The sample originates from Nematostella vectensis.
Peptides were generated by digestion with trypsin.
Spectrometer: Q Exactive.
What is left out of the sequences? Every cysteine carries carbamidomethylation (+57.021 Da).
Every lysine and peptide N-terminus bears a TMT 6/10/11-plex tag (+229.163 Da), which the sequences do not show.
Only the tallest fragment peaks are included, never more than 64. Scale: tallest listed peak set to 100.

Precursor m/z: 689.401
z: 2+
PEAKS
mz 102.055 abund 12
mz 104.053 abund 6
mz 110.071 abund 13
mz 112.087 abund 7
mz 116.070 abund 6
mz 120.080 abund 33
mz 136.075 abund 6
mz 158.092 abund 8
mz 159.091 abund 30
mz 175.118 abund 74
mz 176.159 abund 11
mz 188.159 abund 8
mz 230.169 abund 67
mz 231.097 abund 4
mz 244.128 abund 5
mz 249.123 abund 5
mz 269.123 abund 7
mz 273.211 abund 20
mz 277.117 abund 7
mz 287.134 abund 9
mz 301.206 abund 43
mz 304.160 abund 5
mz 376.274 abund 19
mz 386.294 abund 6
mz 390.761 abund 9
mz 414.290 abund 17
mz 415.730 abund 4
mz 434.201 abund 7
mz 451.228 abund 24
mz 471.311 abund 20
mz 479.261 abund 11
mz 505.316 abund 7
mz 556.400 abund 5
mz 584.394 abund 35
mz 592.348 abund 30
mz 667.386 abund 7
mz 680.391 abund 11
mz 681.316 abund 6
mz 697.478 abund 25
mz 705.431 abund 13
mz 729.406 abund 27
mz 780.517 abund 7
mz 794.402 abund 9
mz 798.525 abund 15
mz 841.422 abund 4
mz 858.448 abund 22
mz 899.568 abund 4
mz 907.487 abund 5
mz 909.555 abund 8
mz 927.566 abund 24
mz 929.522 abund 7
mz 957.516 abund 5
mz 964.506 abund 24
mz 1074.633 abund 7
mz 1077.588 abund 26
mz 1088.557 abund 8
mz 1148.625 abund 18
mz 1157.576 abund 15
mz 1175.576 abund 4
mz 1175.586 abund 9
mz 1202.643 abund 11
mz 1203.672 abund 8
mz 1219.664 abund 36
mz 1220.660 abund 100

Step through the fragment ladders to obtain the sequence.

Since the precursor at m/z 689.401 has charge 2+, its neutral mass is 1376.787 Da.

Here is the y series, read from the C-terminus and starting from water plus a proton (19.018):
y1 175.118: +156.100 = R
y2 304.160: +129.042 = E
y3 451.228: +147.068 = F
y5 681.316: +230.088 = possibly E + T
y6 794.402: +113.086 = L/I
y7 907.487: +113.085 = L/I
y8 964.506: +57.019 = G
y9 1077.588: +113.082 = L/I
The gap from the last y ion to the whole peptide (MH+) is 300.21, which corresponds to A with the terminal +229.16

b-ion series, N-terminus onward, starting at 1.007 (a proton):
b1 301.206: +300.199 = A with the terminal +229.16
b2 414.290: +113.084 = L/I
b3 471.311: +57.021 = G
b4 584.394: +113.083 = L/I
b5 697.478: +113.084 = L/I
b6 798.525: +101.047 = T
b7 927.566: +129.041 = E
b8 1074.633: +147.067 = F
b9 1203.672: +129.039 = E
Interval from the last b ion to the full peptide (MH+ less H2O): 156.11 = R

Peptide: ALGLLTEFER | calculated mass: 1376.787 Da. The steps do not tell L from I, so the letters chosen there are not shown by the ladders.

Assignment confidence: 99%
Assignments: 175.118 -> y1, 230.169 -> cleaved tag, 301.206 -> b1, 584.394 -> b4, 120.080 -> F immonium, 1077.588 -> y9, 697.478 -> b5, 927.566 -> b7, 451.228 -> y3, 964.506 -> y8, 471.311 -> b3, 273.211 -> a1, 414.290 -> b2, 798.525 -> b6, 102.055 -> E immonium, 680.391 -> prec-H2O++, 794.402 -> y6, 287.134 -> y2-NH3, 909.555 -> b7-H2O, 158.092 -> y1-NH3, 1203.672 -> b9, 277.117 -> EF internal, 112.087 -> R-NH3 immonium, 434.201 -> y3-NH3, 780.517 -> b6-H2O, 1074.633 -> b8, 681.316 -> y5, 386.294 -> a2, 249.123 -> EF-CO internal, 556.400 -> a4, 907.487 -> y7, 304.160 -> y2, 231.097 -> TE internal, 899.568 -> a7